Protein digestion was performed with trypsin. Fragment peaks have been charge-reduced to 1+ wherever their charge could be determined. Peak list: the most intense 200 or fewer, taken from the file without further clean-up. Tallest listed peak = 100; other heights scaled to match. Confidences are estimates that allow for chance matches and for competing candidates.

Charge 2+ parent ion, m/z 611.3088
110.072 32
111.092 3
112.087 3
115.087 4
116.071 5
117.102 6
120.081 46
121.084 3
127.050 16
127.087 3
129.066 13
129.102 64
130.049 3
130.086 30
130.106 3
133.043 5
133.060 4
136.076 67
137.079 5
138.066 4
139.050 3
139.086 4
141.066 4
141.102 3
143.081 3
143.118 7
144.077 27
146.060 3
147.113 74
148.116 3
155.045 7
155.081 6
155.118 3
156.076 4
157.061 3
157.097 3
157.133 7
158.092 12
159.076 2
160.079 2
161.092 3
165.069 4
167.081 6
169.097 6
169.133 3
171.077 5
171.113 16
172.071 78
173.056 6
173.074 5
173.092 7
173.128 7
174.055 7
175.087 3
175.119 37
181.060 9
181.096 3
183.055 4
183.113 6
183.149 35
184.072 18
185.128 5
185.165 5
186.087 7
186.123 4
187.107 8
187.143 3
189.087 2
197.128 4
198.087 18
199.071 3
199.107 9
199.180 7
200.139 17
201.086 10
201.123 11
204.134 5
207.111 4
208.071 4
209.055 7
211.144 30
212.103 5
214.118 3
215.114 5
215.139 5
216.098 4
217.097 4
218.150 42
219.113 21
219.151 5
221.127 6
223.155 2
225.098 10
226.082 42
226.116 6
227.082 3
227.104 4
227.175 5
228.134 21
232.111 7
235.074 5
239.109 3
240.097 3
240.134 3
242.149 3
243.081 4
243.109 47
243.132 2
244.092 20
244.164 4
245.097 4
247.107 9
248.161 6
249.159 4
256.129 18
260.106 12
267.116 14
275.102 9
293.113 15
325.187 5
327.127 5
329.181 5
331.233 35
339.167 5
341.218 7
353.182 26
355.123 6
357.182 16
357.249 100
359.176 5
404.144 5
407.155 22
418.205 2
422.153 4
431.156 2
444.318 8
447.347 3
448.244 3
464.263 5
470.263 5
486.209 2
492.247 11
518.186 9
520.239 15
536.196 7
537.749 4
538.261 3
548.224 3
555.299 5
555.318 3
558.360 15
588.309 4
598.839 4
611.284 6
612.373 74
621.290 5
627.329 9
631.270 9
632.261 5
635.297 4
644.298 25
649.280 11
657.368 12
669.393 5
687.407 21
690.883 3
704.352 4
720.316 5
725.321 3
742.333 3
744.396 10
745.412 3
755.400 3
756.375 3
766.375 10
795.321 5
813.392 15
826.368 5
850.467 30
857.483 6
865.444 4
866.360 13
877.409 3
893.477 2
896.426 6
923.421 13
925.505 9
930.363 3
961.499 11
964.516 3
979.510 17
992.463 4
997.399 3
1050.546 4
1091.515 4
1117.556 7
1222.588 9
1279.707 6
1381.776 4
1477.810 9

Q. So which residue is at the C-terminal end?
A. Lysine (K)

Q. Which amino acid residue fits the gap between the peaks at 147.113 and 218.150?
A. The gap equals 71.037 and corresponds to alanine (A), which has a residue mass of 71.037.

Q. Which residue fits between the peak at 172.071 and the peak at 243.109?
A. The match is alanine (A): gap 71.038, residue mass 71.037.

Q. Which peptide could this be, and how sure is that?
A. {"NGAEYENIIAK": 0.99}

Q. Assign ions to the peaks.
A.
ion	m/z
y1+	147.11
y2+	218.15
y3+	331.23
y4+	444.32
y5+	558.36
y6+	687.41
y7+	850.47
y8+	979.51
y9+	1050.55
b2+	172.07
b3+	243.11
y1-H2O+	129.10
y1-NH3+	130.09
y2-H2O+	200.14
y2-NH3+	201.12
y6-H2O+	669.39
y8-H2O+	961.50
b2-NH3+	155.05
b3-H2O+	225.10
b3-NH3+	226.08
b4-NH3+	355.12
b5-NH3+	518.19
a2+	144.08
a3+	215.11
internal-NII	341.22
internal-EYE-H2O	404.14
internal-YEN	407.16
internal-EYE	422.15
internal-ENII	470.26
internal-YENI	520.24
internal-EYEN	536.20
immonium Y	136.08
y1-H2O+ isotope	130.11
immonium Y isotope	137.08
y1+ isotope	148.12
b2+ isotope	173.07
y2+ isotope	219.15

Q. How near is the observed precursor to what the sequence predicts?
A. Error -0.5 ppm vs. calculated m/z 611.3091.

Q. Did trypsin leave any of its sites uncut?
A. Count: 0.